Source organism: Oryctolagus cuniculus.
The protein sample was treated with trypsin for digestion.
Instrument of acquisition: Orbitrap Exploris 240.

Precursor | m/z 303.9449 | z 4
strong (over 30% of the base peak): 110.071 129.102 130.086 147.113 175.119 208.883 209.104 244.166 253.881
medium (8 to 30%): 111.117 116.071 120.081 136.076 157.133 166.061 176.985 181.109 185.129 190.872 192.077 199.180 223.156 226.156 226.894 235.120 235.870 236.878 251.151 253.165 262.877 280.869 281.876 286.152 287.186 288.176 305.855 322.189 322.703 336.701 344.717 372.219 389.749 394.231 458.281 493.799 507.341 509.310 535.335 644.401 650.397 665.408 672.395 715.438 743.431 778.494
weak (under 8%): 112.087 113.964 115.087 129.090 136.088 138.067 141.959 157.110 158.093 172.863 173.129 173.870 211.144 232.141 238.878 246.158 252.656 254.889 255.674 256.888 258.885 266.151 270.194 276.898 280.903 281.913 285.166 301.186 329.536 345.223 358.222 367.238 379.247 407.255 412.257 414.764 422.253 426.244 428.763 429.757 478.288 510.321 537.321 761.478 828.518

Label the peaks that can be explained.
110.071 Imm-H
112.087 Imm-R-17
129.102 y1-18
130.086 y1-17
147.113 y1
199.180 a2
226.156 y2-18
244.166 y2
266.151 int. PPA
305.855 y8^3+
322.189 int. LAH
329.536 y9^3+
389.749 y7^2+
407.255 int. HIR
412.257 y4
422.253 int. RPPA
458.281 y8^2+
478.288 int. AHIR
493.799 y9^2+
509.310 y5
665.408 y6
761.478 y7-17
778.494 y7

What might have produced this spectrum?
#1 LLAHIRPPAPK, probability 99%

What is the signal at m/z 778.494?
m/z 778.494 is identified as y7, representing the last 7 residues (IRPPAPK), charge 1+.

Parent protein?
ATP-dependent 6-phosphofructokinase, muscle type (PFKM, P00511), residues 387 to 397.

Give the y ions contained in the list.
y1, y2, y4, y5, y6, y7, y8 and y9.